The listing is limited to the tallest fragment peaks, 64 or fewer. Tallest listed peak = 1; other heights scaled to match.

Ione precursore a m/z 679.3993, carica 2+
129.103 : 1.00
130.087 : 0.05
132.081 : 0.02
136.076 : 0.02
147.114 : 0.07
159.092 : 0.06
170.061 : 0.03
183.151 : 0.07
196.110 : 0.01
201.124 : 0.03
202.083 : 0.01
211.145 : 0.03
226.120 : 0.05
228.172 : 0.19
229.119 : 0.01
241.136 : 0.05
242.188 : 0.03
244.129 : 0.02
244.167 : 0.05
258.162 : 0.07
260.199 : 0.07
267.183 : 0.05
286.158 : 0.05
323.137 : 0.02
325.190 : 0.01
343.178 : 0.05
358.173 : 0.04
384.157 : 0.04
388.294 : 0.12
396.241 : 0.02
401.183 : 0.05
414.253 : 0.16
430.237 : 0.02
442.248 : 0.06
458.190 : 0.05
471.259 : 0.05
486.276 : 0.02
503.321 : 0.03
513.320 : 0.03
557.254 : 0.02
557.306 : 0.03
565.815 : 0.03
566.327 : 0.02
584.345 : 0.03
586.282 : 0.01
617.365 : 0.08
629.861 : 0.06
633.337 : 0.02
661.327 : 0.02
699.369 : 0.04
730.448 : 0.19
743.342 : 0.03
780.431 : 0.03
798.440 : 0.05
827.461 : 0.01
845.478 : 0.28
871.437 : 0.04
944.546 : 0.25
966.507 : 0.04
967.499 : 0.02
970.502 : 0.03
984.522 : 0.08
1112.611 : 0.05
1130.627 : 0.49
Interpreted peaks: 129.103 y1-H2O, 130.087 y1-NH3, 147.114 y1, 159.092 immonium W, 201.124 int(DI-CO), 211.145 b2-NH3, 228.172 b2, 229.119 int(DI), 242.188 y2-H2O, 244.129 int(DK), 258.162 int(WV-CO), 260.199 y2, 286.158 int(WV), 358.173 int(NDK), 388.294 y3, 396.241 b3-H2O, 401.183 int(WVD), 414.253 b3, 458.190 int(DIND), 471.259 int(INDK), 503.321 y4, 513.320 b4, 557.306 y9-NH3++, 565.815 y9++, 617.365 y5, 629.861 y10++, 730.448 y6, 827.461 y7-H2O, 845.478 y7, 944.546 y8, 970.502 b8, 1112.611 y9-H2O, 1130.627 y9
Top candidate: VKWVDINDKLK
How sure: high, 99%
Mods: none | Chemical formula: C63H104N16O17 | Monoisotopic mass: 1356.7765 Da | Precursor error: +5.5 ppm | Order not fixed by the main ion series: none

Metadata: The sample was sourced from Homo sapiens. Proteolysis: trypsin. Fragmented using HCD.